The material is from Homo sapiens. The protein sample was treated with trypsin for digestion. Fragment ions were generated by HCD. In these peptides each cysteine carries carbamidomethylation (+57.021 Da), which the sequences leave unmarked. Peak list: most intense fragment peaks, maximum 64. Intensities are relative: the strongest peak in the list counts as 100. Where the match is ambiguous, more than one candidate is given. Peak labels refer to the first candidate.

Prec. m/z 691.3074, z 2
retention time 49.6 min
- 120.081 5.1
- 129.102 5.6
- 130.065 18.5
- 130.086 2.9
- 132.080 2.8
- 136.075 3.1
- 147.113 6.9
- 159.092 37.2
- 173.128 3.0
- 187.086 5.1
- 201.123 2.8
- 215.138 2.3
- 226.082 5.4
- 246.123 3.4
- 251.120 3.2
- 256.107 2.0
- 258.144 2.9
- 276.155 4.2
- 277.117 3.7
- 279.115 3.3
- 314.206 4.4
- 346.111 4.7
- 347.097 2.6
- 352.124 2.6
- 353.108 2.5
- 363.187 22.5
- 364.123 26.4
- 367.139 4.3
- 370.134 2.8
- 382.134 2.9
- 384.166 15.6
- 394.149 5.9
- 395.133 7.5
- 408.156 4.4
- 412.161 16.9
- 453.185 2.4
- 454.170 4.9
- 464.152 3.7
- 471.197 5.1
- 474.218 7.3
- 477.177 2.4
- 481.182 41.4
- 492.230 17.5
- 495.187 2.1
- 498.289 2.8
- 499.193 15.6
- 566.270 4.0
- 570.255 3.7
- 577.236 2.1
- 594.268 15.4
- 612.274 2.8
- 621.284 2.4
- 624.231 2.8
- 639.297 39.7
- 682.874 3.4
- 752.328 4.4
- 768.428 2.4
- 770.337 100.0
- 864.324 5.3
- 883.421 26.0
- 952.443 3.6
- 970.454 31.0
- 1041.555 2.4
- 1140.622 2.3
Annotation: {"y1": 147.113, "y2": 276.155, "y3": 363.187, "y4": 492.230, "y5": 639.297, "y6": 770.337, "y7": 883.421, "y8": 970.454, "b2": 226.082, "b3": 412.161, "b4": 499.193, "b5": 612.274, "y1-H2O": 129.102, "y1-NH3": 130.086, "y2-H2O": 258.144, "y4-H2O": 474.218, "y5-H2O": 621.284, "y6-H2O": 752.328, "y8-H2O": 952.443, "y9-NH3^2": 570.255, "b3-H2O": 394.149, "b3-NH3": 395.133, "b4-H2O": 481.182, "b5-H2O": 594.268, "a3": 384.166, "a4": 471.197, "int(SI-CO)": 173.128, "int(SI)": 201.123, "int(MF-CO)": 251.120, "int(FE)": 277.117, "int(MF)": 279.115, "int(MFE)": 408.156, "int(MFES)": 495.187, "immonium F": 120.081, "immonium W": 159.092}
Leading candidate: (pyro)-QNWSIMFESEK
Confidence: 99%
Mods: cyclisation to pyroglutamate on the N-terminus | Elemental formula: C62H88N14O20S | Theoretical neutral mass: 1380.6020 Da | Precursor error: -1.3 ppm | Intensity explained: 78% | From protein: FK506-binding protein 15 (FKBP15, Q5T1M5) | Protein positions: 148-158 | Organism: Homo sapiens | Measured neutral mass: 1380.600 Da